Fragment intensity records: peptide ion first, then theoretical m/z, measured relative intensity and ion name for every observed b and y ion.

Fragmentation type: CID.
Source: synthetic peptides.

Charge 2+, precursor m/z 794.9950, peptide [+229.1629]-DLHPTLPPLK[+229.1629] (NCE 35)
345.197	17	b1
376.276	10	y1
458.281	21	b2
489.360	4	y2
497.829	1	y7++
566.358	3	y8++
586.413	9	y3
595.340	64	b3
622.900	2	y9++
683.465	100	y4
692.393	2	b4
897.597	7	y6
906.525	37	b6
994.650	76	y7
1003.577	2	b7
1131.709	6	y8
1213.714	3	b9
1244.793	4	y9

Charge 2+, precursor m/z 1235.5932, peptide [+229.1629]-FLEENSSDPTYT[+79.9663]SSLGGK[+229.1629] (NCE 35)
376.276	4	y1
377.239	1	b1
433.297	2	y2
490.323	7	b2
603.403	3	y4
611.800	1	y9++
619.365	7	b3
660.326	2	y10++
690.435	5	y5
717.839	2	y11++
748.408	6	b4
761.355	2	y12++
777.467	16	y6
861.893	3	y14++
862.451	6	b5
926.414	5	y15++
949.483	5	b6
958.481	4	y7
990.935	3	y16++
1036.515	7	b7
1121.544	3	y8
1151.542	100	b8
1222.592	11	y9
1319.645	33	y10
1349.642	2	b10
1512.706	4	b11
1521.703	1	y12
1722.778	1	y14

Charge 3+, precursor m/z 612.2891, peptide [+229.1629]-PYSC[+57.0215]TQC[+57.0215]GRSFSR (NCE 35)
175.119	4	y1
248.629	8	y4++
262.151	2	y2
327.223	2	b1
355.191	8	y6++
409.219	6	y3
435.206	4	y7++
490.286	23	b2
496.251	29	y4
499.235	8	y8++
549.759	10	y9++
577.318	35	b3
629.774	6	y10++
670.308	17	b9++
673.290	17	y11++
709.374	6	y6
713.824	10	b10++
737.349	27	b4
754.822	21	y12++
787.358	23	b11++
830.874	100	b12++
838.397	40	b5
869.405	4	y7
966.455	13	b6
1126.486	2	b7
1183.507	2	b8

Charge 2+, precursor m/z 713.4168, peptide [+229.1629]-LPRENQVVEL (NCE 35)
343.254	16	b1
420.250	4	b5++
484.280	21	b6++
493.767	2	y8++
533.814	54	b7++
542.293	1	y9++
583.348	58	b8++
587.340	1	y5
596.408	2	b3
647.869	100	b9++
725.451	2	b4
839.494	3	b5
967.552	6	b6
1066.621	14	b7
1083.579	34	y9
1165.689	13	b8